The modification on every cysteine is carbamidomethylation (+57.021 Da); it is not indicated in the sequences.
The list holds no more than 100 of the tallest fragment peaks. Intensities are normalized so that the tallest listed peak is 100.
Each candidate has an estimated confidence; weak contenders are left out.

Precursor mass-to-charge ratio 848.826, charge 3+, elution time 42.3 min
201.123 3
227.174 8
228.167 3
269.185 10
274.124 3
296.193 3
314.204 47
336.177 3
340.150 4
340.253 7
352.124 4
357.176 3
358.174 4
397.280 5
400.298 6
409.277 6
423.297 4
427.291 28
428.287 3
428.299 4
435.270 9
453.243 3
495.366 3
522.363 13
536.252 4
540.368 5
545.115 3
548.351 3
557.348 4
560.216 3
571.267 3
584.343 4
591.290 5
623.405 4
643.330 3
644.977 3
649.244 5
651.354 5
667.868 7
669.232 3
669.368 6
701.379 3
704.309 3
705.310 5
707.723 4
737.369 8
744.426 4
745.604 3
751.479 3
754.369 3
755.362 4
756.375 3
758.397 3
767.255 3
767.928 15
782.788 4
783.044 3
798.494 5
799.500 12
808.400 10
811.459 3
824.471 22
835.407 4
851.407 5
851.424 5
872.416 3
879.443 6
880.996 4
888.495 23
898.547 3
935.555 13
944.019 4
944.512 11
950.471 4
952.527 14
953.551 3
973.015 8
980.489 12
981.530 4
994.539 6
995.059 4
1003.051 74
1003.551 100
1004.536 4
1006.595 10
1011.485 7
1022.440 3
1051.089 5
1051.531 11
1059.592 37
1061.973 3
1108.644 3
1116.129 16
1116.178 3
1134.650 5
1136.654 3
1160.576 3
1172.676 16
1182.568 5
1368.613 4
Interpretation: TVLLITQQLSLAEQAHHILFLR
Assignment confidence: 0.99
Chemical formula: C117H194N32O31 | Theoretical neutral mass: 2543.4588 Da | Matched intensity: 60% | Backbone bonds with an ion: 15 of 21 | Protein match: Antigen peptide transporter 1 (Tap1, P21958) | Location: 671-692 | Measured neutral mass: 2543.456 Da
Ions assigned: y3 at 435.270, y4 at 548.351, y6 at 798.494, y7 at 935.555, y8 at 1006.595, y9 at 1134.650, y11++ at 667.868, y13++ at 767.928, y14++ at 824.471, y15++ at 888.495, y16++ at 952.527, y17++ at 1003.051, y18++ at 1059.592, y19++ at 1116.129, y19+++ at 744.426, y20++ at 1172.676, b2 at 201.123, b3 at 314.204, b4 at 427.291, y16-NH3++ at 944.019, y17-NH3++ at 994.539, b3-H2O at 296.193, b4-H2O at 409.277, b5-H2O at 522.363, b6-H2O at 623.405, internal LL at 227.174, internal TQQ at 358.174, y17++ isotope at 1003.551

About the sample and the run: Organism: Mus musculus. Recorded for this sample: material: spleen macrophages; health: beta-thalassemia; genotype: Hbbth3/+ (heterozygous beta1/beta2 globin deletion). Digest: trypsin. Data acquired on timsTOF Pro 2.